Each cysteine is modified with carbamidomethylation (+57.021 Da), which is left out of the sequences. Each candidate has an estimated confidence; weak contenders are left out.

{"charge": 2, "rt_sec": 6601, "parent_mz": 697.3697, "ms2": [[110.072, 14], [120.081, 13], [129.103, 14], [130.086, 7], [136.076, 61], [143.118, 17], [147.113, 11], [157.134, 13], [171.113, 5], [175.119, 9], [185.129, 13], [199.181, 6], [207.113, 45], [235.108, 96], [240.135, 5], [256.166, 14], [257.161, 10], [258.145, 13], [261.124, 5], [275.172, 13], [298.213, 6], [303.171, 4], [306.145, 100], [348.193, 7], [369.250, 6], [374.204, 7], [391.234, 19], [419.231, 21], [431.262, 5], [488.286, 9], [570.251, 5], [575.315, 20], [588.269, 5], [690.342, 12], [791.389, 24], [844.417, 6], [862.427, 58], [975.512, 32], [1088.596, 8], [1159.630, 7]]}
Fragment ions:
147.113 → y1
275.172 → y2
431.262 → y4
488.286 → y5
575.315 → y6
690.342 → y7
791.389 → y8
862.427 → y9
975.512 → y10
1088.596 → y11
1159.630 → y12
235.108 → b2
306.145 → b3
419.231 → b4
129.103 → y1-H2O
130.086 → y1-NH3
257.161 → y2-H2O
258.145 → y2-NH3
844.417 → y9-H2O
207.113 → a2
391.234 → a4
157.134 → internal AL-CO
185.129 → internal AL
256.166 → internal AAL
298.213 → internal ALI
369.250 → internal AALI
136.076 → immonium Y
Peptide call: YAALIATDSGGVQK
Confidence in the match: 0.99
Close rivals: nothing close
PTMs: none
Monoisotopic mass: 1392.7249 Da
Explained intensity: 86%
Cleavages seen: 11 of 13
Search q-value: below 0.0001
Protein match: UDP-N-acetylglucosamine 2-epimerase (L490_5010, A0ABR4RFA9)
Taxon: Bordetella bronchiseptica
Observed mass: 1392.725 Da

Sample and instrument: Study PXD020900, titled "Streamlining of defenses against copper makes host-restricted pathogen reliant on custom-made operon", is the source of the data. This one is from Bordetella bronchiseptica. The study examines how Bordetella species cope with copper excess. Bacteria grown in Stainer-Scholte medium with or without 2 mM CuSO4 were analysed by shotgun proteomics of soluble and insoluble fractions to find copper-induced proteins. The sample: material: cells; medium: Stainer-Scholte medium. Proteolysis was carried out with trypsin. Analysis was carried out on Q Exactive.